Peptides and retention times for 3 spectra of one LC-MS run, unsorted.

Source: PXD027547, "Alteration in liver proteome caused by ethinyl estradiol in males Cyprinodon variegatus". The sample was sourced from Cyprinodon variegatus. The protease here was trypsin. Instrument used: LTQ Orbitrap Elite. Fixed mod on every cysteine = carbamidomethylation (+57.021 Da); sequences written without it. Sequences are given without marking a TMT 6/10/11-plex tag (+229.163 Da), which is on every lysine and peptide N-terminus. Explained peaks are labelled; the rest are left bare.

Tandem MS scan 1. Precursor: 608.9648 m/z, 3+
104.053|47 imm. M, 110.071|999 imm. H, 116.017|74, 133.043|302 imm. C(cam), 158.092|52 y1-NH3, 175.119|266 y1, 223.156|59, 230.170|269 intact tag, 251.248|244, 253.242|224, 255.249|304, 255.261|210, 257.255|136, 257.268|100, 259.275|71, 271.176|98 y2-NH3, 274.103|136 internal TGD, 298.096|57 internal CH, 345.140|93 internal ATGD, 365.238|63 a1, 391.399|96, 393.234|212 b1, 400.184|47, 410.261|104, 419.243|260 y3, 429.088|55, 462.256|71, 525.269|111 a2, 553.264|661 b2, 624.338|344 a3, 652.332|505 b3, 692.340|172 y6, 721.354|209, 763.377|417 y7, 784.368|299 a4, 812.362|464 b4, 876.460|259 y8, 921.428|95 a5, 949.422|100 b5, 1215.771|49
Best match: YCVCHLATGDMLR
Est. probability: 99%
tR = 97.7 min

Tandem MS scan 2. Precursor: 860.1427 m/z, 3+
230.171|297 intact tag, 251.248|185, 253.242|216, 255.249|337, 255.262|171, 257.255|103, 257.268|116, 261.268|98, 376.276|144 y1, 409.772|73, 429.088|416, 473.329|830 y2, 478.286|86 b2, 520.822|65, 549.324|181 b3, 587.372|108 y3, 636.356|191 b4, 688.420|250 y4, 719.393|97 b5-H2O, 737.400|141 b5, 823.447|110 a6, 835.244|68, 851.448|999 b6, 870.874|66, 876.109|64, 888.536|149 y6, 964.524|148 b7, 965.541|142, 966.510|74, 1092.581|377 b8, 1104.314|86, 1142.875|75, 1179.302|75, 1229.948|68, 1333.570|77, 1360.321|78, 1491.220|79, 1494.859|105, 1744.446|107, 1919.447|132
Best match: FTASTNIQVVGDDLTVTNPK
Est. probability: 99%
tR = 142.0 min

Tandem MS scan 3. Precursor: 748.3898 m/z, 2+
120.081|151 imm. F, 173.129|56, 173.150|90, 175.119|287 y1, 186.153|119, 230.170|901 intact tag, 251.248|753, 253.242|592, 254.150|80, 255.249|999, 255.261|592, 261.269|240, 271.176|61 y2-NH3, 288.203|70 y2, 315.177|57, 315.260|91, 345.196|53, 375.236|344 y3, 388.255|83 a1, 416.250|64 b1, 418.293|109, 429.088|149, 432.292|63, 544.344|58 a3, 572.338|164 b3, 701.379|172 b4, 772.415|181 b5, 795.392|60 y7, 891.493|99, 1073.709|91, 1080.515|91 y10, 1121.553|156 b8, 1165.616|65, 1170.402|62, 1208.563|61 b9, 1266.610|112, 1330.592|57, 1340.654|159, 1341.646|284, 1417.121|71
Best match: WGVEAFSDSLR
Est. probability: 99%
tR = 140.5 min